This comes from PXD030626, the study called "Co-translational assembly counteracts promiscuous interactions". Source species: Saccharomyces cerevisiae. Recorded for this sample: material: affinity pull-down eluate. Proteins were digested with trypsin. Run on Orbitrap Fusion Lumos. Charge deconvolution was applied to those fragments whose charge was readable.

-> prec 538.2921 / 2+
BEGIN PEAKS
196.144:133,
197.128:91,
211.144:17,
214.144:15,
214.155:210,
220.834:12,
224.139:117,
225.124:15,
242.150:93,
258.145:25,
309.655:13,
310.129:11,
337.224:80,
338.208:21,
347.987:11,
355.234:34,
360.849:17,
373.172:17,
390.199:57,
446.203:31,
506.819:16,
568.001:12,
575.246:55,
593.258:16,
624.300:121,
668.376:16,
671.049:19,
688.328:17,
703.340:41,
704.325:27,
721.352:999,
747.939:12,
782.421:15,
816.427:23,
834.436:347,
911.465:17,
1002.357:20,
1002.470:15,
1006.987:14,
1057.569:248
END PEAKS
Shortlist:
1. QILPSFNEK - 0.99
Modifications: none
Precursor error: -1.2 ppm
Explained intensity: 77%
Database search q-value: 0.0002
Protein: Nucleoporin NUP159 (NUP159, P40477)
Precursor neutral mass: 1074.570 Da
Residues whose order the peaks leave open: Q1-I2, S5-F6, N7-K9
Matched peaks: 211.14 internal-LP, 214.16 a(2), 224.14 b(2)-H2O, 225.12 b(2)-NH3, 242.15 b(2), 258.15 y(2)-H2O, 337.22 b(3)-H2O, 338.21 b(3)-NH3, 355.23 b(3), 373.17 y(3)-NH3, 390.20 y(3), 446.20 internal-PSFN, 575.25 internal-PSFNE, 624.30 y(5), 668.38 b(6)-H2O, 703.34 y(6)-H2O, 704.33 y(6)-NH3, 721.35 y(6), 782.42 b(7)-H2O, 816.43 y(7)-H2O, 834.44 y(7), 911.47 b(8)-H2O